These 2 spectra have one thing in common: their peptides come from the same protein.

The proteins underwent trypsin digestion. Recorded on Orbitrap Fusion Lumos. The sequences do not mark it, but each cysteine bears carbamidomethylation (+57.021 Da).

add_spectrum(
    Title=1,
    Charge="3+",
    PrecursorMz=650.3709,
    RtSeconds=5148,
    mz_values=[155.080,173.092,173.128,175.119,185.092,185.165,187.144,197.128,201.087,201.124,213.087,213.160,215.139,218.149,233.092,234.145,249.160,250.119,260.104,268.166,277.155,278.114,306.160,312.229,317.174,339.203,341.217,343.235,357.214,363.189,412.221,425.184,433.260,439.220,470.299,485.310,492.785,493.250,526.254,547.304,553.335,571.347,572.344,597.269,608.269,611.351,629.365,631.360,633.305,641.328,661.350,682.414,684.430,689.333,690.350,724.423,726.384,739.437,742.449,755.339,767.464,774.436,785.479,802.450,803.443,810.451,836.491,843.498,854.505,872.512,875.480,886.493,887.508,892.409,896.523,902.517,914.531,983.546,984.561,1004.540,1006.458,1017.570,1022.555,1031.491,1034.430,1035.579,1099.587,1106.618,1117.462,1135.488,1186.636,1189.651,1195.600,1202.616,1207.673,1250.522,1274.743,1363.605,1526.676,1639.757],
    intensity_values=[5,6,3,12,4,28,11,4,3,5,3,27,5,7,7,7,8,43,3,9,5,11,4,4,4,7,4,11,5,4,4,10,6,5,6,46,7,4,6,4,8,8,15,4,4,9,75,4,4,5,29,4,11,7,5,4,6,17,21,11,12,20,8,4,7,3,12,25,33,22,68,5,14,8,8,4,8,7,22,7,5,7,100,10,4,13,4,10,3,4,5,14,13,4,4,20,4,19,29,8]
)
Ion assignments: 201.124 y(2)-17; 218.149 y(2); 268.166 int PGL; 339.203 b(3)-18; 357.214 b(3); 470.299 b(4); 485.310 y(5); 553.335 b(5)-18; 571.347 b(5); 572.344 y(6); 611.351 y(7)-18; 629.365 y(7); 684.430 b(6); 742.449 y(8); 767.464 b(7)-18; 785.479 b(7); 843.498 y(9); 854.505 b(8)-18; 872.512 b(8); 896.523 y(10)-18; 914.531 y(10); 1017.570 b(9)-18; 1035.579 b(9); 1106.618 b(10); 1189.651 b(11)-18; 1207.673 b(11)
Sequence: KLDITLTSYATLGSPGLAK
Certainty: very high
Could also be: none in contention
Probable co-eluting peptide: NYFTINQLMR/2 at m/z 650.33, with 175.119 y(1); 278.114 b(2); 306.160 y(2); 425.184 b(3); 547.304 y(4); 661.350 y(5); 774.436 y(6); 875.480 y(7); 1022.555 y(8)

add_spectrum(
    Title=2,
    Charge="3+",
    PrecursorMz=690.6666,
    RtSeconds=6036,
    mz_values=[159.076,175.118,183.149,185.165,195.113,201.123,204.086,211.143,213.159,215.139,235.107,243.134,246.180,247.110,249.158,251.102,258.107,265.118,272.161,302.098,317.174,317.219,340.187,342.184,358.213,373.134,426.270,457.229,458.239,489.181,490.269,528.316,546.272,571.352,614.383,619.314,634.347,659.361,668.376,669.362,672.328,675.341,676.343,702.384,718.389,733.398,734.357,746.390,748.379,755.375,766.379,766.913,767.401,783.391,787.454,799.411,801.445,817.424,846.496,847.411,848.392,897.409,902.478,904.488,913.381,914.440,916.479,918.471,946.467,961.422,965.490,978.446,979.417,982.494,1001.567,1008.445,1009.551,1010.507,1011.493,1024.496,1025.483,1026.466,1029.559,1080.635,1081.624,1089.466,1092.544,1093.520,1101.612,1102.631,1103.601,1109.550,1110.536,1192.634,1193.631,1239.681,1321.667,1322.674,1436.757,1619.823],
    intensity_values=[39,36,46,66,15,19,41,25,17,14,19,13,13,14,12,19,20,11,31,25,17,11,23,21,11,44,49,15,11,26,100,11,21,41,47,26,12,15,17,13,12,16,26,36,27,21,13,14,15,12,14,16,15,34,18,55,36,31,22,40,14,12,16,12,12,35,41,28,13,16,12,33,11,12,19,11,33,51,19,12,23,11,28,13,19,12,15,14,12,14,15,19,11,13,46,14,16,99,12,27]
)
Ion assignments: 246.180 y(2); 342.184 b(3); 426.270 y(4)-64; 490.269 y(4); 546.272 b(5); 619.314 y(5); 659.361 b(6); 799.411 b(8)-18; 817.424 b(8); 847.411 y(7); 914.440 y(8)-64; 946.467 b(9)-18; 961.422 y(8)-17; 978.446 y(8); 1089.466 y(9)-17; 1092.544 b(10)
Sequence: MPIFGLGTFQMNNEPM(+15.99)VK
Certainty: very high
Could also be: none in contention
Probable co-eluting peptide: DADFSPIEYLDVGKENVR/3 at m/z 689.67, with 175.118 y(1); 302.098 b(3); 702.384 y(6); 916.479 y(8); 1192.634 y(10); 1321.667 y(11)

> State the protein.
NADP-dependent oxidoreductase domain-containing protein (g.36223, A0A1B6FRX0, Cuerna arida).

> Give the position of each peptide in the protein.
MPIFGLGTFQMNNEPMVK (20-37), KLDITLTSYATLGSPGLAK (211-229).

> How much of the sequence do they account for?
Out of 328 residues, 37; that is 11%.